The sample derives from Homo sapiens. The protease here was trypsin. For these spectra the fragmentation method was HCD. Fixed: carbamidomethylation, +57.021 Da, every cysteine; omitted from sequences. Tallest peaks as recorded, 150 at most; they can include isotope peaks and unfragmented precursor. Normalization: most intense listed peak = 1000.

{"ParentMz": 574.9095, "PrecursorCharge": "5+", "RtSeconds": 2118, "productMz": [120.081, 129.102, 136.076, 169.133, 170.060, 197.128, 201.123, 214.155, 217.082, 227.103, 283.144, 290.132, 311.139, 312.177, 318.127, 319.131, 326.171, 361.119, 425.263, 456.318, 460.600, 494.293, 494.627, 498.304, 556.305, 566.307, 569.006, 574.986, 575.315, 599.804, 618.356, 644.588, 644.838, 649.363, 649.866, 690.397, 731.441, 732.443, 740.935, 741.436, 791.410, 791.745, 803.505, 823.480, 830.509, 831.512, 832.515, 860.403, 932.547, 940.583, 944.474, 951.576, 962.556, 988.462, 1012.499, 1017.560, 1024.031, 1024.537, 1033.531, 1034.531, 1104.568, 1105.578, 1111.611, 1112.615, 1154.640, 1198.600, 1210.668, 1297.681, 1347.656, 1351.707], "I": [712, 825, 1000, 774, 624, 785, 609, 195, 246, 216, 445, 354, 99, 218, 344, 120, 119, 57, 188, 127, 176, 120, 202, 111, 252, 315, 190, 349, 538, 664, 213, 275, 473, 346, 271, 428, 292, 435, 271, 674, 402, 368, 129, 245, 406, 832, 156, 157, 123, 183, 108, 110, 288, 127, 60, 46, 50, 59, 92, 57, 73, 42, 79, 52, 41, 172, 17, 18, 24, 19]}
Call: VPVPEVLLHSEGAASSSVCKLDGLIHR, probability 90%
PTMs: only the fixed ones
Molecular formula: C125H208N36O39S
Calculated monoisotopic mass: 2869.5120 Da
Precursor error: -0.3 ppm
Share of listed intensity explained: 18%
Backbone bonds with an ion: 9 of 26
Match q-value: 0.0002
Species: Homo sapiens
Observed mass: 2869.511 Da
Fragment annotation: 169.133: a2, 197.128: b2, 312.177: y2, 425.263: y3, 556.305: y9++, 649.363: y11++, 649.866: y11++ 13C, 823.480: y7, 951.576: y8, 1012.499: y19++, 1111.611: y9, 1112.615: y9 13C, 1210.668: y10, 1297.681: y11